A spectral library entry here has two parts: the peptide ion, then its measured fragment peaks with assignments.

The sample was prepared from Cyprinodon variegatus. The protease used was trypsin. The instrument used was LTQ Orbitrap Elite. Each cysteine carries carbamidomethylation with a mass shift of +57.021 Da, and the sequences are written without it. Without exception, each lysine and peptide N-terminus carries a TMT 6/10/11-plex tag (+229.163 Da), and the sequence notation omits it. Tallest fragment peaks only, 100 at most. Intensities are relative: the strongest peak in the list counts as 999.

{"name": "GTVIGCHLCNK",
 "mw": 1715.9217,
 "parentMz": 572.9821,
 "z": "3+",
 "m_z": [101.071,110.071,115.066,122.469,124.722,132.479,133.043,137.649,137.932,142.336,164.490,168.853,170.838,202.803,206.129,210.123,215.880,216.299,218.914,230.170,235.232,247.372,248.181,251.248,253.242,255.249,255.261,257.255,257.269,259.262,261.269,277.247,293.161,305.470,376.278,388.239,398.903,404.717,409.778,416.284,423.289,429.089,437.304,444.316,445.821,447.383,459.314,463.758,487.307,490.319,504.004,511.067,518.993,539.400,555.977,562.046,585.208,600.393,603.612,620.607,650.349,651.261,657.412,712.691,744.670,763.432,767.632,789.447,817.449,860.368,902.577,933.726,945.545,979.628,995.834,1093.136,1250.477,1279.285,1281.082,1324.720,1365.061,1380.557,1591.641,1665.932],
 "relInt": [14,183,14,14,14,12,31,14,14,15,15,15,16,18,14,16,16,15,17,133,15,16,20,130,124,184,108,102,55,45,44,15,16,18,51,29,17,17,22,46,28,106,32,999,186,16,24,28,120,39,29,20,19,18,20,19,28,54,18,20,70,21,80,19,23,37,34,102,98,20,22,20,25,26,26,27,35,35,29,29,29,29,33,32],
 "label": ["","immonium H","","","","","immonium C(cam)","","","","","","","","","","","","","cleaved tag","","","","","","","","","","","","","","","y1+","b2+","","","","","","","","","","","a3+","","b3+","y2+","","","","","","","","b4+","","","y3+","","b5+","","","y4+","","a6+","b6+","","","","","","","","","","","","","","",""]}
How sure: 0.99

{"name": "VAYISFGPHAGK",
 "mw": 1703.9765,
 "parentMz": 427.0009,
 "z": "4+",
 "m_z": [110.071,120.081,136.076,136.087,143.118,164.081,166.061,171.113,175.120,178.134,207.113,207.123,208.992,230.170,235.108,235.119,248.181,249.160,251.248,255.249,255.261,257.255,257.268,259.262,259.275,289.208,311.146,328.207,345.198,346.176,361.209,369.726,376.276,398.239,416.267,416.612,420.748,422.339,429.090,430.283,433.297,436.276,444.603,445.766,458.282,464.273,465.250,481.296,493.301,502.282,503.329,504.334,506.281,512.296,521.292,542.792,549.287,551.798,577.355,593.348,594.391,600.583,634.376,641.393,646.341,664.385,699.961,712.422,727.406,738.444,740.418,783.456,795.465,797.441,827.412,840.482,868.478,902.617,911.515,914.994,915.964,1038.747,1074.592,1076.835,1089.843,1132.499,1132.605,1255.343,1258.728,1300.847,1334.855,1360.541,1363.656,1421.393,1421.816,1429.472,1500.053,1600.227,1611.618,1687.199],
 "relInt": [202,155,543,31,214,25,40,95,37,24,141,90,26,295,57,79,999,50,570,470,556,222,296,170,290,55,25,35,25,20,29,31,62,20,23,32,31,20,37,24,536,55,20,66,33,31,24,36,23,180,26,661,22,36,150,24,60,30,24,57,20,29,141,354,38,63,22,54,43,44,29,42,57,145,31,35,178,23,41,25,23,25,75,28,31,26,29,28,59,32,423,26,29,36,28,28,28,42,32,31],
 "label": ["immonium H","immonium F","immonium Y","","","","","","","","","","","cleaved tag","","","","","","","","","","","","","","","","","y5-NH3++","y5++","y1+","y6++","y2-NH3+","","","","","","y2+","","","","","","","","","","","y3+","y8-H2O++","","","","","","","","","","","y4+","","","","","","y5+","","","y6+","","","","","","","","","","","","","","","","","","","","","","","","","","",""]}
How sure: 0.98